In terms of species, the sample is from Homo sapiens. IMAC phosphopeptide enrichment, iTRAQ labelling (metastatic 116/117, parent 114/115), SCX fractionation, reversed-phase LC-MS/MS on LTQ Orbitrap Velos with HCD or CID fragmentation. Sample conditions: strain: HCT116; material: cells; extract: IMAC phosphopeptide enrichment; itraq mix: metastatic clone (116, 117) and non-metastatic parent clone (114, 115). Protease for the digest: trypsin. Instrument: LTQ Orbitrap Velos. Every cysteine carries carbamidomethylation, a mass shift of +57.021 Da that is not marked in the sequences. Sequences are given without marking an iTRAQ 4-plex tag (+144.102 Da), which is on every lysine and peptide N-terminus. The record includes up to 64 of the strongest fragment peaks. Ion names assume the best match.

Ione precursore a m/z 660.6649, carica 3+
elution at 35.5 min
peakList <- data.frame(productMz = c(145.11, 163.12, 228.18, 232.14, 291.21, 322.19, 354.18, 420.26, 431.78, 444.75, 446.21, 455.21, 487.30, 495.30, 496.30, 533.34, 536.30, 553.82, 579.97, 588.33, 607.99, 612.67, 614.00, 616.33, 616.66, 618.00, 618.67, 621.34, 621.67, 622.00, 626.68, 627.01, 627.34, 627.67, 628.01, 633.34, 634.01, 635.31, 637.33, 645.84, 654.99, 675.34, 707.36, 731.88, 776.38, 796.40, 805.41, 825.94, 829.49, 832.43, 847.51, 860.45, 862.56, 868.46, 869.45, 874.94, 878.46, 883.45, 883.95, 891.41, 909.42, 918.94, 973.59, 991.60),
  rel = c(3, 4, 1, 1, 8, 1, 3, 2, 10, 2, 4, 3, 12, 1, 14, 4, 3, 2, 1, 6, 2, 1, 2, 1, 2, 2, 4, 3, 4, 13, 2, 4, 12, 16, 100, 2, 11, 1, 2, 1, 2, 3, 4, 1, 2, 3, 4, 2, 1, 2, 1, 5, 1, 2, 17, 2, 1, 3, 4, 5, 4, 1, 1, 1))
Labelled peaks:
145.11  cleaved tag
232.14  b1
291.21  y1
354.18  b5 2+
420.26  y2
431.78  y5 2+
446.21  b7-H3PO4 2+
487.30  y6-H2O 2+
496.30  y6 2+
533.34  y3
553.82  y7 2+
588.33  y8-H3PO4 2+
628.01  p-H3PO4 3+
645.84  y9-H3PO4 2+
654.99  p-NH3 3+
675.34  b10-H3PO4 2+
707.36  b5
731.88  b11-H3PO4 2+
776.38  b6-H3PO4
796.40  b12-H3PO4 2+
825.94  y12-H3PO4 2+
862.56  y5
891.41  b7-H3PO4
973.59  y6-H2O
991.60  y6
Candidates:
* SFGRDS[Phospho]DEGKLEK: almost certain
Mods: phosphorylation on S6
Monoisotopic mass: 1978.9727 Da
Mass error: +0.1 ppm
Explained intensity: 57%
Cleavages seen: 8 of 12
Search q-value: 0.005
Protein: CASP8-associated protein 2 (CASP8AP2, Q9UKL3)
Position in protein: 1156-1168
Measured neutral mass: 1978.973 Da
Order not shown by the fragments: F2-D5, G9-K10